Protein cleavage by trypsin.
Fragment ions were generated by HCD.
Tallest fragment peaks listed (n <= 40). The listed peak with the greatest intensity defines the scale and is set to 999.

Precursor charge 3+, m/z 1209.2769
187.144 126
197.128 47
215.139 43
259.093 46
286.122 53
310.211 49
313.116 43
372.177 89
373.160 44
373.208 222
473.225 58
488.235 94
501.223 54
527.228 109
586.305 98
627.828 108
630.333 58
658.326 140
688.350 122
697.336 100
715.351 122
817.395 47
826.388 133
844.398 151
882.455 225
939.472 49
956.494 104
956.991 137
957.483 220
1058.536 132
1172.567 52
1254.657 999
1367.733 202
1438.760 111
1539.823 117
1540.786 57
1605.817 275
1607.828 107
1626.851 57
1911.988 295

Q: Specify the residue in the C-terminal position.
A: The residue is lysine (K).

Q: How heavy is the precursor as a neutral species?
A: M = (m/z − 1.00728) × 3 = 3624.809 Da.

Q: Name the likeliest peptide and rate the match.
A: TIEELEELQSVDNTLPGMSTALPVLQESIDPEK - confident, 99%

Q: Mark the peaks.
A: 373.208 -> y3 | 488.235 -> y4 | 688.350 -> y6 | 817.395 -> y7 | 1058.536 -> y9 | 1254.657 -> y11 | 627.828 -> y11^2 | 1367.733 -> y12 | 1438.760 -> y13 | 1539.823 -> y14 | 1626.851 -> y15 | 1911.988 -> y18 | 956.494 -> y18^2 | 215.139 -> b2 | 473.225 -> b4 | 586.305 -> b5 | 715.351 -> b6 | 844.398 -> b7 | 957.483 -> b8 | 1172.567 -> b10 | 197.128 -> b2-18 | 697.336 -> b6-18 | 826.388 -> b7-18 | 939.472 -> b8-18 | 187.144 -> a2 | 259.093 -> internal EE | 286.122 -> internal PGM | 310.211 -> internal LPV | 372.177 -> internal IEE | 501.223 -> internal EELE | 956.991 -> y18^2 M+1

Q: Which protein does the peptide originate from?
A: Flagellar M-ring protein (AZI86_03855, A0A150WPT4, Bdellovibrio bacteriovorus), residues 483 to 515; the same sequence is also encoded elsewhere (other genes: 1).

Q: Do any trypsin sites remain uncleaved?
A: No, none.